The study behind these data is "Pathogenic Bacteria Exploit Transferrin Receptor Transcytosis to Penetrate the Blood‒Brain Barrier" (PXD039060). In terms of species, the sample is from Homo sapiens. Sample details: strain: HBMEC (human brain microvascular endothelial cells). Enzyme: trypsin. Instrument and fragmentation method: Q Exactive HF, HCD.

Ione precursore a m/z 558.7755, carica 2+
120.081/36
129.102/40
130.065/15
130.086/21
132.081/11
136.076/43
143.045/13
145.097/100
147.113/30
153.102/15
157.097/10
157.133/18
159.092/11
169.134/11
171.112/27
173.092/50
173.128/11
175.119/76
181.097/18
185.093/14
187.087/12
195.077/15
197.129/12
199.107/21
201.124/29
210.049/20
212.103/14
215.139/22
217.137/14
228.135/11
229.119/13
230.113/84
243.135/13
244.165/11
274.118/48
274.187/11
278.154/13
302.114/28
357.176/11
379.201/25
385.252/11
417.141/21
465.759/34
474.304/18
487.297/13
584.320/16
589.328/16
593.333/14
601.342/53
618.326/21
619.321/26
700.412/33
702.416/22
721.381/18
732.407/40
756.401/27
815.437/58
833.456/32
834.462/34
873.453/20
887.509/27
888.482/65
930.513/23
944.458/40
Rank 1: TAGMYTLTMK, high
Theoretical neutral mass: 1115.5355 Da; Explained intensity: 30%; Source protein: Filamin-B (FLNB, O75369); Position in protein: 1198-1207; Taxon: Homo sapiens; Cleavage: one end was not made by the enzyme; Residues whose order the peaks leave open: T1-A2, T6-L7
Assigned peaks:
129.102 → y1-H2O
130.086 → y1-NH3
136.076 → imm Y
145.097 → a2
147.113 → y1
173.092 → b2
212.103 → b3-H2O
230.113 → b3
278.154 → y2
379.201 → y3
593.333 → y5
756.401 → y6
944.458 → y8